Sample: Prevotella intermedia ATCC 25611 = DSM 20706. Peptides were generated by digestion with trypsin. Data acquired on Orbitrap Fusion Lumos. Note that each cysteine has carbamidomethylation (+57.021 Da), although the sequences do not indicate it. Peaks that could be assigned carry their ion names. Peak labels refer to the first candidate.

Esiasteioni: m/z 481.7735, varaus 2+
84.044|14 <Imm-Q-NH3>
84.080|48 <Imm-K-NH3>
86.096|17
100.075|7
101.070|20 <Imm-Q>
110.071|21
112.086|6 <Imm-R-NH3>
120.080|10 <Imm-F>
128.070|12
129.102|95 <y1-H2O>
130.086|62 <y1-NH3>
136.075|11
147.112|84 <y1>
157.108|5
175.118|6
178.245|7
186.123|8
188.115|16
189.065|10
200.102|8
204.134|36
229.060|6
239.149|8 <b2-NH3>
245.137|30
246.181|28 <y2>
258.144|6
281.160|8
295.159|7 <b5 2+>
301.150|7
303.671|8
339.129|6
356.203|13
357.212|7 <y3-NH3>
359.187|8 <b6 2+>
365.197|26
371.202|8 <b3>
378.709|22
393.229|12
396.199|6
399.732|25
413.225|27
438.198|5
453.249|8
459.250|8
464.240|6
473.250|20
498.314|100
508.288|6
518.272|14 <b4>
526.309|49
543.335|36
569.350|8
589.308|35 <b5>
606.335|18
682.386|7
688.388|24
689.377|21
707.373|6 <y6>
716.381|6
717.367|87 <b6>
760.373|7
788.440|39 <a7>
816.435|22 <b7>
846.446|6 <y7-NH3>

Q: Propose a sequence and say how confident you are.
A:
1. VRDFAQVK | confident

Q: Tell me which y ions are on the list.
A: y1, y2 and y6.

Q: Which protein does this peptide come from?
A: Holliday junction branch migration complex subunit RuvB (ruvB, A0A1P8JID6), residues 230 to 237.

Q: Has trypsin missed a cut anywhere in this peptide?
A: Yes, 1: after R2.

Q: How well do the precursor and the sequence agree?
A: From the calculated m/z, 481.7745, an error of -2.1 ppm follows.